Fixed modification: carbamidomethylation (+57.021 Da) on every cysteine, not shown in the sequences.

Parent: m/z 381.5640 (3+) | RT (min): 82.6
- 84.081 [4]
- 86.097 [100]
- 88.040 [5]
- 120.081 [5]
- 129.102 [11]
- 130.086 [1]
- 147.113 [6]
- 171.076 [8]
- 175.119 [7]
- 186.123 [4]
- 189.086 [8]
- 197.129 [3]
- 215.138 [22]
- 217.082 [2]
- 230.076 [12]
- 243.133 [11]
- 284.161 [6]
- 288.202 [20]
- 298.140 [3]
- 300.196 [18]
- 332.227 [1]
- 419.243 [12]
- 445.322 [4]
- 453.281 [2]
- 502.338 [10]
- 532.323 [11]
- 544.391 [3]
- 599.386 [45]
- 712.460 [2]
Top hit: LESTLPGLGKK
Conf.: near certain, 99%
Mods: none; Intensity explained: 74%; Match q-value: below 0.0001; From protein: Glycine cleavage system transcriptional repressor (PP_1236, Q88NH3); Residues: 66-76; Neutral mass: 1141.670 Da; Residues the ladder does not order: L1-E2, S3-T4, G7-L8, G9-K10
Annotated peaks: 84.081 (K-NH3 immonium) | 86.097 (L/I immonium) | 129.102 (y1-H2O) | 130.086 (y1-NH3) | 147.113 (y1) | 171.076 (int. ST-H2O) | 186.123 (int. GK) | 189.086 (int. ST) | 215.138 (a2) | 217.082 (int. ES) | 243.133 (b2) | 300.196 (y6(2+)) | 332.227 (y3) | 453.281 (int. PGLGK) | 502.338 (y5) | 599.386 (y6) | 712.460 (y7)

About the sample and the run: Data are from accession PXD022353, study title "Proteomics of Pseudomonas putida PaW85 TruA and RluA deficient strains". Organism(s): Pseudomonas putida KT2440. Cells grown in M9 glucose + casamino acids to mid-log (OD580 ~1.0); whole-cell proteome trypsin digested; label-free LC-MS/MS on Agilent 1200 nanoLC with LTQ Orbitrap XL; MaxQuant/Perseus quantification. Sample details: strain: PaW85 (KT2440 isogenic); material: whole cells; genotype: truA deletion; medium: M9 glucose + casamino acids; time: mid-log phase. Protein digestion was performed with trypsin. Spectrometer: LTQ Orbitrap XL.